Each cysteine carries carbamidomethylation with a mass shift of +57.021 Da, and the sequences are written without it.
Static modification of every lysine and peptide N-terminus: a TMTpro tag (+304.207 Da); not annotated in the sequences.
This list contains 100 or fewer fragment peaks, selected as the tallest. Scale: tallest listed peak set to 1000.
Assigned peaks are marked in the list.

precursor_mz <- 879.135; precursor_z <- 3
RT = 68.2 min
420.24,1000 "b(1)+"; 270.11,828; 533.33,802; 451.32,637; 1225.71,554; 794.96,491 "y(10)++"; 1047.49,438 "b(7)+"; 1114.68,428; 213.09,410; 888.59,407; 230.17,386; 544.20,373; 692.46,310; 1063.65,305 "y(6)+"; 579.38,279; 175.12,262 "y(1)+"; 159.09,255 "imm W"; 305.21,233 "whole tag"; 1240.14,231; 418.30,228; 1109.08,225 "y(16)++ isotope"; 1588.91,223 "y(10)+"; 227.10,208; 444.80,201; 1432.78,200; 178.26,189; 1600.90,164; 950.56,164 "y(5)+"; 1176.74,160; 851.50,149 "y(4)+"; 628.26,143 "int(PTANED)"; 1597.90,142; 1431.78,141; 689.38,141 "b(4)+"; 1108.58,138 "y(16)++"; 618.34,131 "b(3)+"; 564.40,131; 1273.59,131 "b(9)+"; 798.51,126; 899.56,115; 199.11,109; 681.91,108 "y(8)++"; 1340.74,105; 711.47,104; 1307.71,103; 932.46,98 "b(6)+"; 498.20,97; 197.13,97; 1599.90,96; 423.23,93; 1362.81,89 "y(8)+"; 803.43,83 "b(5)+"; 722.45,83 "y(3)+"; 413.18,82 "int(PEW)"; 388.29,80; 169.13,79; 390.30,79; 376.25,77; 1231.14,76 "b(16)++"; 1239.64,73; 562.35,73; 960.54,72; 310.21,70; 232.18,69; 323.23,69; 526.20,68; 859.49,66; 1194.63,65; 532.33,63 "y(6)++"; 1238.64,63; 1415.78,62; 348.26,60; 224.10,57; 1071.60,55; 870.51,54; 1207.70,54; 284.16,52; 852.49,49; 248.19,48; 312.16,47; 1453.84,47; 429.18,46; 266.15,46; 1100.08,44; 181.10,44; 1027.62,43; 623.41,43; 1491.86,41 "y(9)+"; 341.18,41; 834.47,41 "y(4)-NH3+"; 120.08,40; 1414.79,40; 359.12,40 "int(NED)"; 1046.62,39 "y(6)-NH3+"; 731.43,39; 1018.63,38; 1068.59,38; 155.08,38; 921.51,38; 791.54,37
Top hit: DPTANEDPEWILVEKDR
P(correct): 0.99
PTMs: only the fixed ones; Molecular formula: C104[13C]14H185N25[15N]4O38; Explained intensity: 33%; Bonds covered: 13 of 16; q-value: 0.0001; From protein: Reticulocalbin-2 (Rcn2, Q8BP92); Residues: 221-237; Observed mass: 2634.383 Da; Stretches of unproven order: P2-T3, W10-I11, K15-D16

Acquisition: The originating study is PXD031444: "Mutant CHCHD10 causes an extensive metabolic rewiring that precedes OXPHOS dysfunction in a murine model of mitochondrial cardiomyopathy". The sample was taken from Mus musculus. Sample conditions: material: heart. Protease used: trypsin. Fragmentation by HCD; spectra measured on Orbitrap Fusion Lumos.